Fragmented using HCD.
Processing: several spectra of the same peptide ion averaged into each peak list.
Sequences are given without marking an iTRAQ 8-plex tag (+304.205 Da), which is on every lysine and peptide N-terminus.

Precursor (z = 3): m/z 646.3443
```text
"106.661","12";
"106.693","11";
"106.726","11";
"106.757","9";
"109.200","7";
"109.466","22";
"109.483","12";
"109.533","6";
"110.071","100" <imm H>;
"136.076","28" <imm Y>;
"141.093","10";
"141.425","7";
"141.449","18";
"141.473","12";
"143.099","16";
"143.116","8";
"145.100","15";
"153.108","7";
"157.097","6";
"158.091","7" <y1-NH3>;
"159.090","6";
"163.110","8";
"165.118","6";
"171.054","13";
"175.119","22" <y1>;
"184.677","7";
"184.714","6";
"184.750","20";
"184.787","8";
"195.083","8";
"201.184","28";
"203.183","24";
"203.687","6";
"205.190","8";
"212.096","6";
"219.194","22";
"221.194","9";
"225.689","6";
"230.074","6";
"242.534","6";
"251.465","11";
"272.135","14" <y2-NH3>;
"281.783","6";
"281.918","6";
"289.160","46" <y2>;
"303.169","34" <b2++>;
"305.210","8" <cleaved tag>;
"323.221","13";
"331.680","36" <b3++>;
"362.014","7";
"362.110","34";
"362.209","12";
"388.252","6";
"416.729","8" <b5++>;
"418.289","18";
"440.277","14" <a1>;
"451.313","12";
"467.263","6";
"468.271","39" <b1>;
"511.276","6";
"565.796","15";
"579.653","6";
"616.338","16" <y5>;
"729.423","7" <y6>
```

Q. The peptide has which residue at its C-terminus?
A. R (arginine).

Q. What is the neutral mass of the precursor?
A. 1936.011 Da, obtained as 3 × (m/z − 1.00728).

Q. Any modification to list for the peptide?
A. No, none.

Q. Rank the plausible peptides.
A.
  YHGLGNDFILVDNR, 0.99